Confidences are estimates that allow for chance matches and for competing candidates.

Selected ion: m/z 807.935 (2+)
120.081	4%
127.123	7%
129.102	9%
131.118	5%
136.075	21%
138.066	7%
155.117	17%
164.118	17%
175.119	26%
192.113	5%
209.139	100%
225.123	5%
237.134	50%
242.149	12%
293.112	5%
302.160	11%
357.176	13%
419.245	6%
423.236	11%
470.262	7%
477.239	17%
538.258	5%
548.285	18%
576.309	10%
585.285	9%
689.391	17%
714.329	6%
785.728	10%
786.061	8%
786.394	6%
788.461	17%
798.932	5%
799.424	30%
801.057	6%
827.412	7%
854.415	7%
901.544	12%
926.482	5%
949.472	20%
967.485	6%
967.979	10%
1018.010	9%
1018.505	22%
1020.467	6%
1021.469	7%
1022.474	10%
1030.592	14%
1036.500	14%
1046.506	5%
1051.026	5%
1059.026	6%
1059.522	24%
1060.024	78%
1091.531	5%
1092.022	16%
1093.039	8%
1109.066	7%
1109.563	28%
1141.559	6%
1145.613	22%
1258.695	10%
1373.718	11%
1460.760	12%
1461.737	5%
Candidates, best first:
* (+26.02)-KSDIDEIVLVGGSTR - 0.90
Monoisotopic mass: 1613.8625 Da
Explained intensity: 32%
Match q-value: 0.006
Protein: Endoplasmic reticulum chaperone BiP (Hspa5, P20029)
Residues: 354-368
Residues whose order the peaks leave open: G11-T14
Peak annotations:
127.123: a1
155.117: b1
175.119: y1
225.123: b2-NH3
242.149: b2
357.176: b3
470.262: b4
477.239: y5
576.309: y6
585.285: b5
689.391: y7
714.329: b6
788.461: y8
798.932: precursor-H2O^2
799.424: precursor-NH3^2
827.412: b7
901.544: y9
926.482: b8
1030.592: y10
1145.613: y11
1258.695: y12
1373.718: y13
1460.760: y14

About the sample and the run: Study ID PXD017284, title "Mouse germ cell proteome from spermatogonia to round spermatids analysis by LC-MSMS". In terms of species, the sample is from Mus musculus. Conditions of this sample: material: male germ cells; time: round spermatids; fraction: fraction 1. Protease: trypsin. The instrument in this experiment was Q Exactive HF; ions were fragmented by HCD.